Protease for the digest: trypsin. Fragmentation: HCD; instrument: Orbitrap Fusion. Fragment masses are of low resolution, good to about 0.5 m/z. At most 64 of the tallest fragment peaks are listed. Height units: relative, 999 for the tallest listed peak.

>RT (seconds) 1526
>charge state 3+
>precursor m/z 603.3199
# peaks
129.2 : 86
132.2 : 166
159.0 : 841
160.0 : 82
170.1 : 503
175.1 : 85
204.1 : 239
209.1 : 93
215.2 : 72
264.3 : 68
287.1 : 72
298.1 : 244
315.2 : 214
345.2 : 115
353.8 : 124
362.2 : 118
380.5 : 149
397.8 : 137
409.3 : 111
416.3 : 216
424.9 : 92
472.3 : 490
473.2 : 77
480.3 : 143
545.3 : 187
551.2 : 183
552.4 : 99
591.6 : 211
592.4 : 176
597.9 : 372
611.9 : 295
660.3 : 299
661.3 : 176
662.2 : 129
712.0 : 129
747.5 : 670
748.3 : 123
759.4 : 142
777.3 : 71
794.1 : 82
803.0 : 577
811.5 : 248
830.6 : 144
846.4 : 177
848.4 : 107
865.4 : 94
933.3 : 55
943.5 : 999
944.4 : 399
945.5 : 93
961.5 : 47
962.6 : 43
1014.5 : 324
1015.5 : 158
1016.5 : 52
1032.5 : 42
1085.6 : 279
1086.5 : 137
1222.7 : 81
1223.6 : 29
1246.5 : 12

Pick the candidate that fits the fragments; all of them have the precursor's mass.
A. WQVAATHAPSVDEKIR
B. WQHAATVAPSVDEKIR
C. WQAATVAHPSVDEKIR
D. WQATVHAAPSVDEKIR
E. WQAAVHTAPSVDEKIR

D (WQATVHAAPSVDEKIR). b and y ion matches: 19 for A, 19 for B, 16 for C, 24 for D and 19 for E.

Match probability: 0.99
Explained peaks: 159.0 [Imm-W] | 175.1 [y1] | 287.1 [a2] | 298.1 [b2-NH3] | 315.2 [b2] | 362.2 [b6++] | 380.5 [y6++] | 397.8 [b7++] | 416.3 [y3] | 472.3 [y8++] | 545.3 [y4] | 611.9 [y11++] | 660.3 [y5] | 712.0 [y13++] | 747.5 [y14++] | 759.4 [y6] | 777.3 [b7-NH3] | 811.5 [y15++] | 846.4 [y7] | 848.4 [b8-NH3] | 865.4 [b8] | 943.5 [y8] | 944.4 [y8 iso1] | 1014.5 [y9] | 1015.5 [y9 iso1] | 1032.5 [b10-NH3] | 1085.6 [y10] | 1086.5 [y10 iso1] | 1222.7 [y11] | 1223.6 [y11 iso1] | 1246.5 [b12-NH3]